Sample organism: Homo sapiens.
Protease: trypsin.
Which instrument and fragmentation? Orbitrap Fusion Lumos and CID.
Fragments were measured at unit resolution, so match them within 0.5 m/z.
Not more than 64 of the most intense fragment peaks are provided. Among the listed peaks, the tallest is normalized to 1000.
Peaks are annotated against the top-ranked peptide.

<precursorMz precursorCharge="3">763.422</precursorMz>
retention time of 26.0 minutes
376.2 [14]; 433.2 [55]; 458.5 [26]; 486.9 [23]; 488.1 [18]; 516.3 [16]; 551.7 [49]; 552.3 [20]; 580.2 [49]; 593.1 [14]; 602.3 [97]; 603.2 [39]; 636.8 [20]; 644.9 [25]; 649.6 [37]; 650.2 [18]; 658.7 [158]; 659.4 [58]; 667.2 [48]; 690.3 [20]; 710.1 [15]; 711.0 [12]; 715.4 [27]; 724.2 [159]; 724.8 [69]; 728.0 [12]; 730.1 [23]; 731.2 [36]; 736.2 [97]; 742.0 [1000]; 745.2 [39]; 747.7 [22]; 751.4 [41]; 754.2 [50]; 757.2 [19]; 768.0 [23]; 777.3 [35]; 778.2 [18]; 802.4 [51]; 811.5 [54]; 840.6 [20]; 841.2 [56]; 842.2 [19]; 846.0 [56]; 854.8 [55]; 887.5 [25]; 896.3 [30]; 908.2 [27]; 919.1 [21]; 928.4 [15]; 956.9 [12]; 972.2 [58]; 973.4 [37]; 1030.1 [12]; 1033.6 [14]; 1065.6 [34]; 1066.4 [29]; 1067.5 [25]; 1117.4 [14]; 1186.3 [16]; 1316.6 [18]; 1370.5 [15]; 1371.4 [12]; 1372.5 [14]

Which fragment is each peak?
742.0 (y12-H2O^2), 724.2 (b9^2), 658.7 (b8^2 or y10^2), 602.3 (b7^2), 736.2 (y5-H2O), 972.2 (y7), 841.2 (y6), 433.2 (y2), 854.8 (b12^2), 811.5 (b11^2), 754.2 (y5), 551.7 (b6^2), 580.2 (y3), 667.2 (y4), 751.4 (y12^2), 768.0 (b10^2), 486.9 (y7^2), 842.2 (y6 13C), 1372.5 (y11)

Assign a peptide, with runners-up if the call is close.
[+229.1629]-LK[+229.1629]SEGETIMSSSM[+15.9949]GK[+229.1629] [confident]

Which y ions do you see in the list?
y2, y3, y4, y5, y6, y7, y11 and y12.

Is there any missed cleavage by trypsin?
Count: 1. Location: after K2.

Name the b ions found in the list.
b6, b7, b9, b10, b11 and b12.